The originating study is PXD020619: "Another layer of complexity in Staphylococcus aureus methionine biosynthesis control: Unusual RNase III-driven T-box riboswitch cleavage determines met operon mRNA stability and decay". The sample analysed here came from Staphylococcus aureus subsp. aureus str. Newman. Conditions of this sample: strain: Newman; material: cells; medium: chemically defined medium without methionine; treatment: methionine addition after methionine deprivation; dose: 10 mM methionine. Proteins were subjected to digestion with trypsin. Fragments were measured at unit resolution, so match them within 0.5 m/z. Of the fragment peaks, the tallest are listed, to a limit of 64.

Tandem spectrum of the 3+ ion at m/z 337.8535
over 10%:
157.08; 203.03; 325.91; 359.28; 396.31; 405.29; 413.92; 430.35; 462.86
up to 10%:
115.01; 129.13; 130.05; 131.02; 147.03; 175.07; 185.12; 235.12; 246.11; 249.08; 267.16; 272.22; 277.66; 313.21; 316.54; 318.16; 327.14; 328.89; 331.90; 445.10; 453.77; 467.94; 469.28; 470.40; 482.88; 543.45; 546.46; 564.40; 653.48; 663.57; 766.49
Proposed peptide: SDEHIALVK
How sure: very high
Also possible: n/a
Modified residues: none | Formula: C44H74N12O15 | Error: -1.0 ppm | Intensity explained: 70% | Protein: Aconitate hydratase A (acnA, P63433) | Species: Staphylococcus aureus | Observed mass: 1010.539 Da | Stretches of unproven order: E3-H4
Ion assignments: 129.13 y1-H2O+, 147.03 y1+, 175.07 a2+, 185.12 b2-H2O+, 203.03 b2+, 235.12 b4++, 246.11 y2+, 272.22 y5++, 359.28 y3+, 396.31 y7-H2O++, 405.29 y7++, 430.35 y4+, 462.86 y8++, 469.28 b4+, 543.45 y5+, 653.48 b6+, 766.49 b7+